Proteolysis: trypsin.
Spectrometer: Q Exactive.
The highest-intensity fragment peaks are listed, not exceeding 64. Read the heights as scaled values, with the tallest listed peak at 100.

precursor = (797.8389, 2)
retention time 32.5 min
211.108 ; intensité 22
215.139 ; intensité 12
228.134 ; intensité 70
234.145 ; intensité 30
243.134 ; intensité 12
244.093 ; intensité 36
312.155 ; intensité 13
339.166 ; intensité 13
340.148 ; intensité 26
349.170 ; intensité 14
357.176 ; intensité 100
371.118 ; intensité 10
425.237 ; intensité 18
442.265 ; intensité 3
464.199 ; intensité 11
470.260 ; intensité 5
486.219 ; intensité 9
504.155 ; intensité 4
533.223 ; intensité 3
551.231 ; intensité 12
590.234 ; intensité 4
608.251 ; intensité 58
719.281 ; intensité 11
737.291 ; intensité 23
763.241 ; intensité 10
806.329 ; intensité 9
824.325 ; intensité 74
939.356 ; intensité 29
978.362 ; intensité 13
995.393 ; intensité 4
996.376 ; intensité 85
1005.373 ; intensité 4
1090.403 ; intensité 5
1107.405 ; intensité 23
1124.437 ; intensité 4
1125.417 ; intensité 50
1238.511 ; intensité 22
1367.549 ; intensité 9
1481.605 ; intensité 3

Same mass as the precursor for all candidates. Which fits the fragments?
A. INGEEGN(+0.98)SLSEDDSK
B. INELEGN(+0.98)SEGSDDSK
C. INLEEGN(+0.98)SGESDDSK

Choice B (INELEGN(+0.98)SEGSDDSK).

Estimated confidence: secure
Assignments:
b3+: 357.176
y10+: 996.376
y8+: 824.325
b2+: 228.134
y6+: 608.251
y11+: 1125.417
int(NE): 244.093
y2+: 234.145
y9+: 939.356
b3-NH3+: 340.148
y11-H2O+: 1107.405
y7+: 737.291
y12+: 1238.511
b2-NH3+: 211.108
y3+: 349.170
y10-H2O+: 978.362
b3-H2O+: 339.166
int(EL): 243.134
int(EL-CO): 215.139
y5+: 551.231
y4+: 464.199
y7-H2O+: 719.281
int(NELE): 486.219
y13+: 1367.549
b4+: 470.260
y6-H2O+: 590.234
a4+: 442.265
y14+: 1481.605
y5-H2O+: 533.223